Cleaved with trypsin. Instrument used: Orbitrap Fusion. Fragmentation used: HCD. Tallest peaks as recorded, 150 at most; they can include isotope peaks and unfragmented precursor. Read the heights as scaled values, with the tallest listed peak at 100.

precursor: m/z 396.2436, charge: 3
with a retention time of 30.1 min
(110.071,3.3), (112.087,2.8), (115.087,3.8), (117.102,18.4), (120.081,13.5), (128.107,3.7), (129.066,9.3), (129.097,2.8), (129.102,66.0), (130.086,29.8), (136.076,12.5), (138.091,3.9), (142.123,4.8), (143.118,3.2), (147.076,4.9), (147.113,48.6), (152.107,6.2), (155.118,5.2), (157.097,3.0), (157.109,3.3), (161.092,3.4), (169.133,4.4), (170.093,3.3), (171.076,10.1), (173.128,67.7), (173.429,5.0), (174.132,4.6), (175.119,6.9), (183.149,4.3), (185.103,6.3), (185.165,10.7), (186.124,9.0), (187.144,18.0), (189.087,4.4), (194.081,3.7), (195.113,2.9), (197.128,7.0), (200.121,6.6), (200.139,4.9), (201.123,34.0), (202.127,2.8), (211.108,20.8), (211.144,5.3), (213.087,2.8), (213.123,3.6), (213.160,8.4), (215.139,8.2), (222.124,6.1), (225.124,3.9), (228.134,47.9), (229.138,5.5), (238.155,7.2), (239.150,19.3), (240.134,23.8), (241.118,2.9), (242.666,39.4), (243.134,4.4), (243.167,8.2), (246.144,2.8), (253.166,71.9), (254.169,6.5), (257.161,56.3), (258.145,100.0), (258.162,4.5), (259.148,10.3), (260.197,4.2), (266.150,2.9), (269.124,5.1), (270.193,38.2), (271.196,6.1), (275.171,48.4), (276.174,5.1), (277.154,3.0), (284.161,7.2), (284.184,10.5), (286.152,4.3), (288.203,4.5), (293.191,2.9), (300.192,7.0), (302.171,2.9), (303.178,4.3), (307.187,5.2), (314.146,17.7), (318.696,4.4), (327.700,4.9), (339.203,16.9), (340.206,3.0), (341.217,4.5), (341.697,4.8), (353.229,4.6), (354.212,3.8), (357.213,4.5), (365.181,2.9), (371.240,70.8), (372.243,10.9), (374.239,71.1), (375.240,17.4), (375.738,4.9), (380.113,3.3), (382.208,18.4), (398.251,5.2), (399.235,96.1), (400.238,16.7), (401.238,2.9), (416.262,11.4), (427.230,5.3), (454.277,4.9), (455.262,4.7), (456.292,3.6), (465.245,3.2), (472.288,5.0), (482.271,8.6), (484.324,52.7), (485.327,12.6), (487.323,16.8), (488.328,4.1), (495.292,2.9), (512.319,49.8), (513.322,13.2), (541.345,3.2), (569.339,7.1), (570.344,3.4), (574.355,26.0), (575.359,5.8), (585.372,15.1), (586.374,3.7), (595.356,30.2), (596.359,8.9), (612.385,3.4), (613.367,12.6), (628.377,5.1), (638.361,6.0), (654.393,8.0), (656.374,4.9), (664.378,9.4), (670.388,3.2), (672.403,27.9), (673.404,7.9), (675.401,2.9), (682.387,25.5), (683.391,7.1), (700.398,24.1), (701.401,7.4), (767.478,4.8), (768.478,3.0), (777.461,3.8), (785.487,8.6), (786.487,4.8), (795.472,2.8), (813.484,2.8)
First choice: IRELTSIVQK
Assignment confidence: 0.65
Close rivals: IRELTSLVQK (confidence 0.30)
What each peak is for the leading candidate:
112.087: imm R-NH3
129.102: y1-H2O
130.086: y1-NH3
138.091: y2++
147.113: y1
161.092: TS-CO internal
171.076: TS-H2O internal
173.128: SI-CO internal
174.132: SI-CO internal isotope
185.165: IV-CO internal
187.144: LT-CO internal
189.087: TS internal
197.128: LT-H2O internal
200.121: b3++
200.139: VQ-CO internal
201.123: SI internal
202.127: SI internal isotope
213.160: IV internal
215.139: LT internal
225.124: EL-H2O internal
228.134: VQ internal
229.138: VQ internal isotope
243.134: EL internal
253.166: b2-NH3
254.169: b2-NH3 isotope
257.161: y2-H2O
258.145: y2-NH3
258.162: y2-H2O isotope
259.148: y2-NH3 isotope
270.193: b2
271.196: b2 isotope
275.171: y2
276.174: y2 isotope
284.161: LTS-H2O internal
286.152: RE internal
300.192: SIV internal
302.171: LTS internal
307.187: b5++
341.217: IVQ internal
341.697: b6-H2O++
357.213: y3-NH3
371.240: a3
372.243: a3 isotope
374.239: y3
375.240: y3 isotope
382.208: b3-NH3
399.235: b3
400.238: b3 isotope
401.238: TSIV internal
484.324: a4
485.327: a4 isotope
487.323: y4
488.328: y4 isotope
495.292: b4-NH3
512.319: b4
513.322: b4 isotope
574.355: y5
575.359: y5 isotope
585.372: a5
586.374: a5 isotope
595.356: b5-H2O
596.359: b5-H2O isotope
613.367: b5
672.403: a6
673.404: a6 isotope
675.401: y6
682.387: b6-H2O
683.391: b6-H2O isotope
700.398: b6
701.401: b6 isotope
785.487: a7
786.487: a7 isotope
795.472: b7-H2O
813.484: b7